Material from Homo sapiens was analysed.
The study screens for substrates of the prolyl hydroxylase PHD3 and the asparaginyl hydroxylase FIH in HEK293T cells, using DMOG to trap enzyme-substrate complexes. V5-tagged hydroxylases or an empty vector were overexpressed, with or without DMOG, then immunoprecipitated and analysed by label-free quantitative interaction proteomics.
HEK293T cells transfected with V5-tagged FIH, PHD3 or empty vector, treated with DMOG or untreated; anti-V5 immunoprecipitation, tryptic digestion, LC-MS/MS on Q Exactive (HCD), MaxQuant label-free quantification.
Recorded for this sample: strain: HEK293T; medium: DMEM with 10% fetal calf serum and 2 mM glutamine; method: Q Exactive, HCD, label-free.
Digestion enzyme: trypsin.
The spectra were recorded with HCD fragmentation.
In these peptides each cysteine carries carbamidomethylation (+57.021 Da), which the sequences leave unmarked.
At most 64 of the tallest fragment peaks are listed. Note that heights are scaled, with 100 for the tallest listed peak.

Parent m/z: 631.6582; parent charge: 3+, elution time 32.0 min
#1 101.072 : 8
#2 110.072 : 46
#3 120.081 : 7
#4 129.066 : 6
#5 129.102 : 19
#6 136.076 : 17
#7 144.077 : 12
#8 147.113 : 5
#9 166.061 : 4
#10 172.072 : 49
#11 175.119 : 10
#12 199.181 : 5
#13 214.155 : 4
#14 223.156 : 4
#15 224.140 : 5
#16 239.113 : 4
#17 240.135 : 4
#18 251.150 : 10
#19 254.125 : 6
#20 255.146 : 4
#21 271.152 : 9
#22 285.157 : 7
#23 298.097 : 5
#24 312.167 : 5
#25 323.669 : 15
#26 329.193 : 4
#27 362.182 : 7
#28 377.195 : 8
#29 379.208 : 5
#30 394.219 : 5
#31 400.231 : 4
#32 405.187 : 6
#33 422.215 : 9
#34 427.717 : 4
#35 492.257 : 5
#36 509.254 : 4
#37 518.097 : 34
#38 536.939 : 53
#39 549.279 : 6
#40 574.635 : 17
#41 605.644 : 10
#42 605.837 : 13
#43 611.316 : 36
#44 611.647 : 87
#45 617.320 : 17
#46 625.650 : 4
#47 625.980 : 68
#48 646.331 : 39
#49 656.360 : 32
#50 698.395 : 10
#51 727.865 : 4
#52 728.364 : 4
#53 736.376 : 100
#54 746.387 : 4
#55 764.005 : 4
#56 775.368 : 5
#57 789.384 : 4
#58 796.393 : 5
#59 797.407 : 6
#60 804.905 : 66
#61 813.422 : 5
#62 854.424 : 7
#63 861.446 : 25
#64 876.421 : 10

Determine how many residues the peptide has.
Peptide length = 17 residues.

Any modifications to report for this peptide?
Yes: carbamylation on the N-terminus.

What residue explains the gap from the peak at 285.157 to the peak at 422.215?
Gap 137.058: histidine (H), residue mass 137.059.

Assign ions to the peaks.
- 101.072: imm. Q
- 110.072: imm. H
- 129.066: internal GA
- 144.077: a1
- 172.072: b1
- 175.119: y1
- 223.156: internal LH-CO
- 251.150: internal LH
- 255.146: y2-NH3
- 285.157: b2
- 298.097: internal HC
- 312.167: y3-NH3
- 329.193: y3
- 394.219: a3
- 400.231: y4
- 405.187: b3-NH3
- 422.215: b3
- 536.939: y15³⁺
- 574.635: y16³⁺
- 605.837: y12²⁺
- 625.650: p-H2O³⁺
- 625.980: p-NH3³⁺
- 656.360: y13²⁺
- 698.395: y7
- 727.865: y14-NH3²⁺
- 728.364: y14-NH3²⁺ M+1
- 736.376: y14²⁺
- 796.393: y8-NH3
- 804.905: y15²⁺
- 813.422: y8
- 861.446: y16²⁺

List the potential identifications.
- (carb)-QLHCTGALRDGQLAGPR, near certain